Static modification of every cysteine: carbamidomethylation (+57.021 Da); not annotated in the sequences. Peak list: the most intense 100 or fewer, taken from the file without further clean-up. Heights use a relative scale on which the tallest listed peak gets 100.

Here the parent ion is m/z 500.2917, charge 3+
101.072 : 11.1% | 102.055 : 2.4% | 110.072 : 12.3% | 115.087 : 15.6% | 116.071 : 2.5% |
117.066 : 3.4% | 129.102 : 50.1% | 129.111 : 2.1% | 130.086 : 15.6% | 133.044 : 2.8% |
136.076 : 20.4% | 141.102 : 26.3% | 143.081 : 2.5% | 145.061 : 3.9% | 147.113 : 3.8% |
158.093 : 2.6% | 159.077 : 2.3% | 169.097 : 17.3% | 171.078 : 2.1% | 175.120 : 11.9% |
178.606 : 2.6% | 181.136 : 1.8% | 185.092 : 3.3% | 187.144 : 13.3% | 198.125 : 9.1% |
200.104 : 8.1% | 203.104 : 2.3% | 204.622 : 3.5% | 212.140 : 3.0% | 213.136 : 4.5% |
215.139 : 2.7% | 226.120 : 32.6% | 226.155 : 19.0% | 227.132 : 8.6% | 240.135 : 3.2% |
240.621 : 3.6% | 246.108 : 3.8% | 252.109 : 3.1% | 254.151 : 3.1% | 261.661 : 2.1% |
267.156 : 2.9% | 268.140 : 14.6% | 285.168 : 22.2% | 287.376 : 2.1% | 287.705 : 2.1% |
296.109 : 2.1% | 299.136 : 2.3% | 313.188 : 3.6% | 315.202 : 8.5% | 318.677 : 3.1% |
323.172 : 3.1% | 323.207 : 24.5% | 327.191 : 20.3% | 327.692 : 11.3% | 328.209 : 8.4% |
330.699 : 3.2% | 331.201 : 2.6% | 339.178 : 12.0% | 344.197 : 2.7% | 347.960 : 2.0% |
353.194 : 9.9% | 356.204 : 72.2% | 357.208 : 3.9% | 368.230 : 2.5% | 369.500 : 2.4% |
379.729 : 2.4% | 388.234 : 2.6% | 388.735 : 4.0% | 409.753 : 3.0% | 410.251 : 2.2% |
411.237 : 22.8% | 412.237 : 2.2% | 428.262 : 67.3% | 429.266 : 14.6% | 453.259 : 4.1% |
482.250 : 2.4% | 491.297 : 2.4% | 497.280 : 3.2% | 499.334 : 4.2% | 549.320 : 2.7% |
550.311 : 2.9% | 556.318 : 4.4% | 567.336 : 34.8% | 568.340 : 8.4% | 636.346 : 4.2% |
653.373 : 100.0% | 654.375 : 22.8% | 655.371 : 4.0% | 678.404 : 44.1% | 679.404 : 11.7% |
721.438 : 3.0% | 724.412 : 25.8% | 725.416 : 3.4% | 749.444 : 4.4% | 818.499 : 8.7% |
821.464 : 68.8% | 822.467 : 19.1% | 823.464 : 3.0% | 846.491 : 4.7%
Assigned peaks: 175.120 (y1 +R), 428.262 (y4 +PGV), 556.318 (y5 +Q), 653.373 (y6 +P), 327.191 (y6++), 724.412 (y7 +A), 821.464 (y8 +P), 411.237 (y8++), 285.168 (b2 +QR), 356.204 (b3 +A), 178.606 (b3++), 453.259 (b4 +P), 227.132 (b4++), 550.311 (b5 +P), 678.404 (b6 +K), 388.234 (b7++ +P), 846.491 (b8 +A), 158.093 (y1-NH3), 410.251 (y4-H2O), 636.346 (y6-NH3), 318.677 (y6-NH3++), 267.156 (b2-H2O), 268.140 (b2-NH3), 339.178 (b3-NH3), 330.699 (b6-H2O++), 101.072 (a1), 328.209 (a3), 818.499 (a8), 141.102 (internal-AP-CO), 169.097 (internal-AP), 198.125 (internal-PQ-CO), 226.120 (internal-PQ), 226.155 (internal-PK), 254.151 (internal-PGV), 323.172 (internal-PQP), 323.207 (internal-PPK), 491.297 (internal-PPKPA), 327.692 (y6++ isotope), 331.201 (b6-H2O++ isotope), 357.208 (b3 isotope), 429.266 (y4 isotope), 654.375 (y6 isotope), 679.404 (b6 isotope), 725.416 (y7 isotope), 822.467 (y8 isotope), 823.464 (y8 2nd isotope)
Shortlist:
  QRAPPKPAPQPGVR: high
Modifications: none; Elemental formula: C66H111N23O17; Theoretical neutral mass: 1497.8528 Da; Bond coverage: 10 of 13; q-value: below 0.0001; Protein match: Phosphoacetylglucosamine mutase (NCU07458, Q7SD48); Location: 269-282; Protein's organism: Neurospora crassa; Neutral mass: 1497.853 Da; Order not shown by the fragments: Q1-R2, P11-V13

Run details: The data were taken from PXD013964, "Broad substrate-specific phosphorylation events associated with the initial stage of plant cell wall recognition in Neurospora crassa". The sample originates from Neurospora crassa. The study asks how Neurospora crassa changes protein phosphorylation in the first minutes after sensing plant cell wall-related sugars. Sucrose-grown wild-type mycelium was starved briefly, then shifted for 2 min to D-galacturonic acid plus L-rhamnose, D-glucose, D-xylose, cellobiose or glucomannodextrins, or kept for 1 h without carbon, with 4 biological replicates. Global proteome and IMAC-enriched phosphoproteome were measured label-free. Experimental condition: strain: FGSC 2489; genotype: wild type; medium: Vogel's salts, pre-grown on 2% sucrose; treatment: D-galacturonic acid + L-rhamnose; dose: 1 mM each; time: 2 minute. The enzyme used for digestion was trypsin. Mass spectrometer used: Q Exactive.